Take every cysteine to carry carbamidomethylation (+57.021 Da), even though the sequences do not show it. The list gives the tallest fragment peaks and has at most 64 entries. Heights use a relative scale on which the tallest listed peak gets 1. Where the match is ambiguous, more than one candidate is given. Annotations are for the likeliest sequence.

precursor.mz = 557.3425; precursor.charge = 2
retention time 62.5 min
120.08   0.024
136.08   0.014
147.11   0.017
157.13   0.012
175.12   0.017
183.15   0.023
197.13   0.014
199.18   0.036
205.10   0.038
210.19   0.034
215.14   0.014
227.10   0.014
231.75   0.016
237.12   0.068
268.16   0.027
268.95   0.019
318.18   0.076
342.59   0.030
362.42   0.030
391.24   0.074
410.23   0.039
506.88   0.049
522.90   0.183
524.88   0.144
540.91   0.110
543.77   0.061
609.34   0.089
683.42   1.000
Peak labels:
120.08 → F immonium
175.12 → y1
197.13 → internal PV
205.10 → b2
268.16 → internal PVA
318.18 → b3
683.42 → y6
Peptide call: FGLIPVAIQR
Confidence: probable
Next best: n/a
Modified residues: none
Elemental formula: C53H88N14O12
Theoretical neutral mass: 1112.6706 Da
Error: -0.2 ppm
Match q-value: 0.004
Residues the ladder does not order: F1-G2, P5-Q9

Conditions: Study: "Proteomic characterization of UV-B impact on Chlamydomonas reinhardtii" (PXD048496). Taxonomy: Chlamydomonas reinhardtii. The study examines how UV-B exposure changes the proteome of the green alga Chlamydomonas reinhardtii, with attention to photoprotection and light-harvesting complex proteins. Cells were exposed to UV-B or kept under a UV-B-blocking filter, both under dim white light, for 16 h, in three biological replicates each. Recorded for this sample: material: cells, membrane-enriched pellet; treatment: control (UV-B blocked); time: 16 h; medium: High Salt Medium. The proteins underwent trypsin digestion. Note that the instrument was Q Exactive HF.